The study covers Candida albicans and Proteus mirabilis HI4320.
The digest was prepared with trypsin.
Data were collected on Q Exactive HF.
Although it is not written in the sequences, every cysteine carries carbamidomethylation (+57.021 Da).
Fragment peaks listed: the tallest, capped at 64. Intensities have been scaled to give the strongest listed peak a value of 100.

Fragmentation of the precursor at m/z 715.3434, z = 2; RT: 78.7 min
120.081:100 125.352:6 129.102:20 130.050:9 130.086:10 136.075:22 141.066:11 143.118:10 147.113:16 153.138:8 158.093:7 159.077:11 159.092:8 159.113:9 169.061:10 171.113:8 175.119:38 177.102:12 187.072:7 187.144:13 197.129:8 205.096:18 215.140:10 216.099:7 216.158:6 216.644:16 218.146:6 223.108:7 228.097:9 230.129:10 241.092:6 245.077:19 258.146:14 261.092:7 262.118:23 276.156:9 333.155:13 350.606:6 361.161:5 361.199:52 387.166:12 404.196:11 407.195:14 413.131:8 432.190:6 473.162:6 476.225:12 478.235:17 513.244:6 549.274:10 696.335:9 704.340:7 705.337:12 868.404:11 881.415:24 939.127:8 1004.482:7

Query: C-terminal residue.
Lysine, written K.

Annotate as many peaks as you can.
120.081 [imm. F] | 129.102 [y1-H2O] | 130.086 [y1-NH3] | 147.113 [y1] | 177.102 [a2] | 205.096 [b2] | 216.099 [int GGT] | 258.146 [y2-H2O] | 262.118 [b3] | 276.156 [y2] | 333.155 [int ANF] | 407.195 [y3] | 432.190 [b5-H2O] | 478.235 [y4] | 549.274 [b6] | 696.335 [y6] | 881.415 [b9]

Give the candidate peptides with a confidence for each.
FGGTSVANFAAMEK
Probability correct: 0.99